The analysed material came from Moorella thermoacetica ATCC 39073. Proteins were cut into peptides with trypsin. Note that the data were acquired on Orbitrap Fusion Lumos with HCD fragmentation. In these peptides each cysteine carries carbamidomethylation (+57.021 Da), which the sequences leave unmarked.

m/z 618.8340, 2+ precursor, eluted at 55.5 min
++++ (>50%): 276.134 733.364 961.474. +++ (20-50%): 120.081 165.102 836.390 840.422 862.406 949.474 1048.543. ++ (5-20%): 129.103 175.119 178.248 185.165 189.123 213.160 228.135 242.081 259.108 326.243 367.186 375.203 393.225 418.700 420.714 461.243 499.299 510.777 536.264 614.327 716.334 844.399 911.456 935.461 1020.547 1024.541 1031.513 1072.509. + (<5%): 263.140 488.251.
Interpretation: INNLDHELVVA (0.65) or another sequence or form (0.35)
Observed mass: 1235.653 Da
Assignments: {"y2": 189.123, "b2": 228.135, "b7": 836.390, "b7^2": 418.700, "b8": 949.474, "b9": 1048.543, "b9-NH3": 1031.513, "a9": 1020.547}